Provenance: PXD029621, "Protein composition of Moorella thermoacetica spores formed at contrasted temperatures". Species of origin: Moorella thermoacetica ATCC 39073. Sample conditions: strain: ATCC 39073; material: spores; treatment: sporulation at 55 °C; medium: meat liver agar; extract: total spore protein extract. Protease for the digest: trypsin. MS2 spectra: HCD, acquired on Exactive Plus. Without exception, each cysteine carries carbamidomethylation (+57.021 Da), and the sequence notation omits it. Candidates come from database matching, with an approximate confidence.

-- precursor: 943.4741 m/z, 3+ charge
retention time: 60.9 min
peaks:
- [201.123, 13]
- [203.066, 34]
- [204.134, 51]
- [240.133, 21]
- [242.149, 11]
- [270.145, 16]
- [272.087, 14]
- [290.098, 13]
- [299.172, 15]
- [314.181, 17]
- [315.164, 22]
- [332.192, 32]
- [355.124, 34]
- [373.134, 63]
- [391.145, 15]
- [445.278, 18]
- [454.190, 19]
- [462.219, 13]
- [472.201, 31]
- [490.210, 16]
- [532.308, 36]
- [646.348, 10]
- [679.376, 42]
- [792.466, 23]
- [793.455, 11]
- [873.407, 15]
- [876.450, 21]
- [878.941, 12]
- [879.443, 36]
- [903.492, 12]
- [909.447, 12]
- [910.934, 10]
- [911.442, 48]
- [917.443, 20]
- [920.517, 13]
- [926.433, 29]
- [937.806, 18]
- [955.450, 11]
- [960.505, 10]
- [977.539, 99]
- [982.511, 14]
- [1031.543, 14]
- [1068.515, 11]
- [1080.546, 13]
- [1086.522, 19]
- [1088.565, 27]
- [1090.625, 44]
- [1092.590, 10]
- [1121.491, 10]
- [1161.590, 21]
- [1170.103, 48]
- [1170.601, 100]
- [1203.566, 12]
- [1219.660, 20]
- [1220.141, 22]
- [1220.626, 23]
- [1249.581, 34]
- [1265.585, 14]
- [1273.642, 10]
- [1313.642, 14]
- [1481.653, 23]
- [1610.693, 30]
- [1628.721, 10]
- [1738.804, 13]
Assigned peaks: 201.123: internal-TV; 203.066: b2; 204.134: y2; 242.149: internal-QL; 272.087: b3-H2O; 290.098: b3; 299.172: internal-IGQ; 314.181: y3-H2O; 315.164: y3-NH3; 332.192: y3; 373.134: b4-H2O; 391.145: b4; 445.278: y4; 462.219: a5; 472.201: b5-H2O; 490.210: b5; 532.308: y5; 679.376: y6; 792.466: y7; 903.492: y8-NH3; 917.443: b16-H2O²⁺; 920.517: y8; 926.433: b16²⁺; 937.806: parent-NH3³⁺; 960.505: y9-NH3; 977.539: y9; 1031.543: y18²⁺; 1088.565: y19²⁺; 1090.625: y10; 1161.590: y20-NH3²⁺; 1170.103: y20²⁺; 1170.601: y20²⁺ iso1; 1265.585: b11; 1481.653: b13; 1610.693: b14; 1738.804: b15
Ranking: {"SDSTVYNVNRESEEKIGQLFSLQGK": "almost certain, 99%"}
Mods: none
Theoretical neutral mass: 2827.3988 Da
Precursor error: +0.6 ppm
Measured neutral mass: 2827.400 Da